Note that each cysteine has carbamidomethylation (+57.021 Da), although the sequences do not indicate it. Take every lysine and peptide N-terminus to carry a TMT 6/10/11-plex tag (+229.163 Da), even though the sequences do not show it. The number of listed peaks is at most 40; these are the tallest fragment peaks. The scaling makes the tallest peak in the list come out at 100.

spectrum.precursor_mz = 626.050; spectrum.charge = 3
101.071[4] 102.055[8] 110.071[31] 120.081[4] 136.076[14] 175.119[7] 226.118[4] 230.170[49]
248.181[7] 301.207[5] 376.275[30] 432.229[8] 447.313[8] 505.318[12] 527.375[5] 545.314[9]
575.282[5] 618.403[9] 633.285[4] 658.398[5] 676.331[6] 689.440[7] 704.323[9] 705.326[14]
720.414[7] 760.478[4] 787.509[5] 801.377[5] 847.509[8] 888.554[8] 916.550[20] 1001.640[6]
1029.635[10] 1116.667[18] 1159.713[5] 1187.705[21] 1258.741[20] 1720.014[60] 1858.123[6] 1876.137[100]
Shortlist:
- AKEELSAALEK, near certain
Calculated mass: 1875.1286 Da; Explained intensity: 61%; Bonds covered: 9 of 10; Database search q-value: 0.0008; From protein: TATA element modulatory factor (TMF1, P82094); Measured neutral mass: 1875.128 Da
Peak identities:
m/z 102.055: immonium E
m/z 230.170: whole tag
m/z 301.207: b1
m/z 376.275: y1
m/z 505.318: y2
m/z 618.403: y3
m/z 689.440: y4
m/z 760.478: y5
m/z 787.509: b3
m/z 847.509: y6
m/z 888.554: a4
m/z 916.550: b4
m/z 1001.640: a5
m/z 1029.635: b5
m/z 1116.667: b6
m/z 1159.713: a7
m/z 1187.705: b7
m/z 1258.741: b8
m/z 1876.137: parent

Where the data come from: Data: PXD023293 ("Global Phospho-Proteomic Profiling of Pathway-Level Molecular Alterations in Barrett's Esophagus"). In terms of species, the sample is from Homo sapiens. The sample: material: esophageal biopsy; multiplexed: Barrett's esophagus, paired adjacent normal and non-Barrett's control biopsies. The proteins underwent trypsin digestion. Instrument = Q Exactive HF-X. Fragment peaks have been charge-reduced to 1+ wherever their charge could be determined.